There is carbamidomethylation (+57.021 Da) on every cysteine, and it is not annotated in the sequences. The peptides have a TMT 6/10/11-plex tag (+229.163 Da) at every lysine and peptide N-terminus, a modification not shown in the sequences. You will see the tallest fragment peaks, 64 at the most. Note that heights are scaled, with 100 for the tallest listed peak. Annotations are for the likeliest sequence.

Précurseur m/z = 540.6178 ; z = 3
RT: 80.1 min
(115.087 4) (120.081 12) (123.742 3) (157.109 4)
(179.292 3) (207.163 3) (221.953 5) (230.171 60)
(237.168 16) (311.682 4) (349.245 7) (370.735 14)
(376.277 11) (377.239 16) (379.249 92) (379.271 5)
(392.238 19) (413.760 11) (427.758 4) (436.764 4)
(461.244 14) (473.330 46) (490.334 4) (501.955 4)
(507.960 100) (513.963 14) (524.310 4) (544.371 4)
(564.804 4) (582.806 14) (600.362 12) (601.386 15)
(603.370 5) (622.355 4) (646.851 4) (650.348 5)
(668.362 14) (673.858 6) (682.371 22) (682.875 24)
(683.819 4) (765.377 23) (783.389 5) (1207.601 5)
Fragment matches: immonium F at 120.08, intact tag at 230.17, y2^2 at 237.17, a1 at 349.25, y5-17^2 at 370.74, y1 at 376.28, b1 at 377.24, y5^2 at 379.25, y6-18^2 at 427.76, y6^2 at 436.76, b6-98^2 at 461.24, y2 at 473.33, precursor-98^3 at 507.96, b2 at 524.31, y3 at 544.37, y4 at 601.39, b4-98 at 650.35, b5-98 at 765.38
Putative peptide: FFS[Phospho]GDRGAPK
Certainty: 0.99
Alternative assignments: none
Molecular formula: C65[13C]8H113N16[15N]2O21P
Monoisotopic mass: 1618.8274 Da
Mass error: +2.5 ppm
Share of listed intensity explained: 68%
Bond coverage: 8 of 9
Source protein: Myelin basic protein (Mbp, P04370)

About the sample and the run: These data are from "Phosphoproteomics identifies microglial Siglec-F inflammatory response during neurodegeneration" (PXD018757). This sample is of Mus musculus origin. Conditions of this sample: method: TMT labelled, phosphopeptide enrichment, LC-MS/MS. The enzyme used for digestion was trypsin. Precursors were fragmented using HCD.